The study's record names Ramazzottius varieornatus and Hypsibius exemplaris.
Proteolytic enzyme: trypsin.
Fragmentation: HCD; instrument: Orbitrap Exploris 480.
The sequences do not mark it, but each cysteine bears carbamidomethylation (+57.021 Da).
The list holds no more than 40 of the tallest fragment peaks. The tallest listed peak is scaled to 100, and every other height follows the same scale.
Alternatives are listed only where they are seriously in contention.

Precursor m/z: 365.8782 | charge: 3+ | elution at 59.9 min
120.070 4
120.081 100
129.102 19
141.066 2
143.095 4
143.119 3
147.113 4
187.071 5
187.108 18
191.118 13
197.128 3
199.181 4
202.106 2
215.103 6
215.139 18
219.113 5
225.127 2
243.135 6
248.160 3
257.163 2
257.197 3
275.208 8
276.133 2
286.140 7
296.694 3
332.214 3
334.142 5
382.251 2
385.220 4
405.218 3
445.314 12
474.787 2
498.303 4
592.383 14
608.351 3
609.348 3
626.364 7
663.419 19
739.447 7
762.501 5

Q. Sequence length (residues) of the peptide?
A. 10 amino acid residues.

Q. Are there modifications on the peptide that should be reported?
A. Nope.

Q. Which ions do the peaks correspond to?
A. 147.113: y1 +K | 275.208: y2 +K | 445.314: y4 +GI | 592.383: y5 +F | 296.694: y5 2+ | 663.419: y6 +A | 332.214: y6 2+ | 219.113: b2 +FA | 334.142: b3 +D | 129.102: y1-H2O | 257.197: y2-H2O | 191.118: a2 | 187.071: int. AD | 187.108: int. DV-CO | 215.103: int. DV | 276.133: int. AFG | 286.140: int. ADV | 120.081: immonium F

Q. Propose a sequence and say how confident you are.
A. FADVAFGIKK
ID confidence: high, 99%
Competing matches: none in contention

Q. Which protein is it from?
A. Elongation factor 1-delta (BV898_11892, A0A1W0WFA5, Hypsibius exemplaris), residues 393 to 402.

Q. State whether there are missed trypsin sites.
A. Missed cleavage count: 1; located after K9.